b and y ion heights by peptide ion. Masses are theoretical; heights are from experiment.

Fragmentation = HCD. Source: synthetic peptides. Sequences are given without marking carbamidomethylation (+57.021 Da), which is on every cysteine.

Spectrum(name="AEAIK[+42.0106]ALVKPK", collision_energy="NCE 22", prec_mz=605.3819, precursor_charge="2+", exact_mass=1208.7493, peaks=[
    (147.113,2,"y1"),
    (201.087,21,"b2"),
    (244.166,55,"y2"),
    (272.124,34,"b3"),
    (372.261,47,"y3"),
    (385.208,15,"b4"),
    (413.281,3,"y7++"),
    (469.823,25,"y8++"),
    (471.329,17,"y4"),
    (505.342,100,"y9++"),
    (555.314,19,"b5"),
    (569.863,10,"y10++"),
    (584.413,19,"y5"),
    (626.351,15,"b6"),
    (655.450,52,"y6"),
    (739.435,22,"b7"),
    (825.556,56,"y7"),
    (838.503,43,"b8"),
    (938.640,16,"y8"),
    (966.598,7,"b9"),
    (1009.677,20,"y9")
])

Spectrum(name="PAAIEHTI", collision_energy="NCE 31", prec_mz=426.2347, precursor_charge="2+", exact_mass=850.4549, peaks=[
    (132.102,19,"y1"),
    (169.097,100,"b2"),
    (233.150,28,"y2"),
    (240.134,49,"b3"),
    (310.164,47,"b6++"),
    (353.218,9,"b4"),
    (360.687,25,"b7++"),
    (370.208,67,"y3"),
    (482.261,46,"b5"),
    (499.251,21,"y4"),
    (612.335,16,"y5"),
    (619.320,13,"b6"),
    (683.372,40,"y6"),
    (754.409,60,"y7")
])

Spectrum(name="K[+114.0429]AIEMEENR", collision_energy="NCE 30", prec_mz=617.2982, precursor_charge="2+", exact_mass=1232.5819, peaks=[
    (175.119,4,"y1"),
    (289.162,11,"y2"),
    (314.182,28,"b2"),
    (418.204,8,"y3"),
    (427.266,31,"b3"),
    (547.247,13,"y4"),
    (556.309,7,"b4"),
    (678.288,31,"y5"),
    (687.349,4,"b5"),
    (807.330,67,"y6"),
    (816.392,2,"b6"),
    (920.414,100,"y7"),
    (945.435,2,"b7"),
    (991.451,39,"y8")
])

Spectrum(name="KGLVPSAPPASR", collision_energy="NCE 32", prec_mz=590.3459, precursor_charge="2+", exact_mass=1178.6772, peaks=[
    (175.119,2,"y1"),
    (186.124,2,"b2"),
    (299.208,6,"b3"),
    (391.711,4,"y8++"),
    (398.276,32,"b4"),
    (527.294,8,"y5"),
    (598.331,2,"y6"),
    (653.398,2,"b7"),
    (685.363,4,"y7"),
    (782.416,100,"y8"),
    (881.484,7,"y9"),
    (994.568,2,"y10"),
    (1051.589,6,"y11")
])

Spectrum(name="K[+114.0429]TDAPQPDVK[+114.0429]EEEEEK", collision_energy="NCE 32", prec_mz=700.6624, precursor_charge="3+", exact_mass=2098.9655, peaks=[
    (147.113,13,"y1"),
    (265.632,3,"b4++"),
    (276.155,14,"y2"),
    (314.158,5,"b5++"),
    (344.193,9,"b2"),
    (378.188,5,"b6++"),
    (405.198,9,"y3"),
    (459.220,10,"b3"),
    (517.735,12,"y7++"),
    (530.257,100,"b4"),
    (534.241,13,"y4"),
    (567.270,13,"y8++"),
    (627.310,24,"b5"),
    (663.283,22,"y5"),
    (673.310,91,"y10++"),
    (755.368,57,"b6"),
    (785.865,19,"y12++"),
    (792.326,46,"y6"),
    (821.384,5,"y13++"),
    (878.897,2,"y14++"),
    (967.448,11,"b8"),
    (1034.464,44,"y7"),
    (1066.516,11,"b9"),
    (1133.532,22,"y8"),
    (1248.559,16,"y9"),
    (1345.612,74,"y10")
])

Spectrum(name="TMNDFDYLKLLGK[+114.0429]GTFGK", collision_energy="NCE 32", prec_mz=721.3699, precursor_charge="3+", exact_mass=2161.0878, peaks=[
    (147.113,13,"y1"),
    (204.134,16,"y2"),
    (233.095,30,"b2"),
    (347.138,2,"b3"),
    (351.203,14,"y3"),
    (376.208,3,"y6++"),
    (452.250,6,"y4"),
    (461.261,3,"y8++"),
    (462.165,6,"b4"),
    (509.272,22,"y5"),
    (581.851,8,"y10++"),
    (638.393,6,"y11++"),
    (719.924,18,"y12++"),
    (751.410,11,"y6"),
    (777.438,22,"y13++"),
    (808.431,60,"y7"),
    (850.972,29,"y14++"),
    (908.486,32,"y15++"),
    (921.515,38,"y8"),
    (965.507,100,"y16++"),
    (1031.027,6,"y17++"),
    (1034.599,38,"y9"),
    (1162.694,24,"y10"),
    (1275.778,10,"y11"),
    (1438.842,3,"y12"),
    (1553.869,4,"y13")
])

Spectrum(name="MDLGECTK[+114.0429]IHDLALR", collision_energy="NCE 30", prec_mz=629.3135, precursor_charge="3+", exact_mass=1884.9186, peaks=[
    (175.119,8,"y1"),
    (247.075,38,"b2"),
    (288.203,2,"y2"),
    (359.240,5,"y3"),
    (360.159,6,"b3"),
    (362.709,3,"y6++"),
    (417.180,2,"b4"),
    (540.320,3,"y8++"),
    (587.351,10,"y5"),
    (590.844,12,"y9++"),
    (670.859,34,"y10++"),
    (724.410,20,"y6"),
    (735.380,15,"y11++"),
    (763.891,100,"y12++"),
    (820.433,45,"y13++"),
    (837.494,12,"y7"),
    (877.946,40,"y14++"),
    (1180.680,3,"y9")
])